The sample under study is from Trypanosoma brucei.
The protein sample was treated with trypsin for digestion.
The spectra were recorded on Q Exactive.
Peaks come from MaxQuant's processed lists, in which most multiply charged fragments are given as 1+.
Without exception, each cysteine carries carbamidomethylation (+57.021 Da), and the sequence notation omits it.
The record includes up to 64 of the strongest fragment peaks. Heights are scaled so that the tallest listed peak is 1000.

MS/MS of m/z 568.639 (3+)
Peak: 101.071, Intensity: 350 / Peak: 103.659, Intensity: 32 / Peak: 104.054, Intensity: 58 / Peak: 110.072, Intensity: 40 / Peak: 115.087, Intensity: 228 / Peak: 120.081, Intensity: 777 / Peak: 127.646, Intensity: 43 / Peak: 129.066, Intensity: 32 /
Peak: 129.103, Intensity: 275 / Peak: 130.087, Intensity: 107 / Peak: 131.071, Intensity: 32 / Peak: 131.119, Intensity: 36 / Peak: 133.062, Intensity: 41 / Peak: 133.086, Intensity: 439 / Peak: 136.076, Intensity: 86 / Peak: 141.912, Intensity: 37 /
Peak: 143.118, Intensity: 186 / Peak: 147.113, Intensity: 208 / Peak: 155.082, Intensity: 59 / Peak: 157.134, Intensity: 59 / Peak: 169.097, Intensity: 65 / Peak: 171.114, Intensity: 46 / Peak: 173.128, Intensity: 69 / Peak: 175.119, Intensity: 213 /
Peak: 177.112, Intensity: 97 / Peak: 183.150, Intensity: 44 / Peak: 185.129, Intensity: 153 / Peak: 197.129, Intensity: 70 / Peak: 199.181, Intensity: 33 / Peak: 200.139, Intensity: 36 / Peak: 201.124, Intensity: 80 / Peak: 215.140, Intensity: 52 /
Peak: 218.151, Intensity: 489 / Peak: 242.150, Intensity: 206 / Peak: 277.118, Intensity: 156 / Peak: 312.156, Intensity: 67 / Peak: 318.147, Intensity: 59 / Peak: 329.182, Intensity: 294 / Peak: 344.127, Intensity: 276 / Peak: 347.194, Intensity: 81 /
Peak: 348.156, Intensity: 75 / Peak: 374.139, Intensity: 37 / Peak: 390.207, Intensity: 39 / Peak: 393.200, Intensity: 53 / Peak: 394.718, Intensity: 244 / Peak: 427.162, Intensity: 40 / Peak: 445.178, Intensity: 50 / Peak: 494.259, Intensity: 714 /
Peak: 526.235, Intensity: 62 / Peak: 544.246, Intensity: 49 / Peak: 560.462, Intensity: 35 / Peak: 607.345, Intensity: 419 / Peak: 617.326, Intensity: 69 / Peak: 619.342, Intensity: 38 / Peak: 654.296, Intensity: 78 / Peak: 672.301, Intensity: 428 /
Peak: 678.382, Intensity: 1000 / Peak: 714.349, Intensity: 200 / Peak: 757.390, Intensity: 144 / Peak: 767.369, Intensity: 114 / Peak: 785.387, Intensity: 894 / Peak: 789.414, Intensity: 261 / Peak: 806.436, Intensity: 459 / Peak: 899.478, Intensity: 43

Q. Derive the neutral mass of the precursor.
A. 1702.895 Da, found by subtracting 1.00728 from the m/z and multiplying the difference by 3.

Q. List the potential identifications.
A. IPMDTVGALQAIFEAK
Match confidence: near certain

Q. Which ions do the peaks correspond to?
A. 678.382: y6, 785.387: b8, 120.081: F immonium, 494.259: y4, 218.151: y2, 806.436: y7, 607.345: y5, 101.071: Q immonium, 329.182: y3-H2O, 344.127: int PMD, 129.103: y1-H2O, 789.414: y7-NH3, 394.718: y7-H2O++, 147.113: y1, 242.150: int LQ, 714.349: b7, 277.118: int FE, 185.129: int AL, 757.390: a8, 767.369: b8-H2O, 130.087: y1-NH3, 347.194: y3, 201.124: y2-NH3, 348.156: int FEA, 157.134: int AL-CO, 104.054: M immonium, 445.178: int PMDT, 544.246: int PMDTV, 183.150: a2, 200.139: y2-H2O, 129.066: int GA

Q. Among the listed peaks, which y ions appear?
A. y1, y2, y3, y4, y5, y6 and y7.

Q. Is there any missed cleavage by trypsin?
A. None present.

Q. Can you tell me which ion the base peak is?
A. The ion observed at m/z 678.382 is y6. It represents the last 6 residues (AIFEAK), charge 1+.

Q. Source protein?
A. ATP-dependent DEAD/H RNA helicase, putative (Tb03.48O8.220, Q582X2), residues 24 to 39.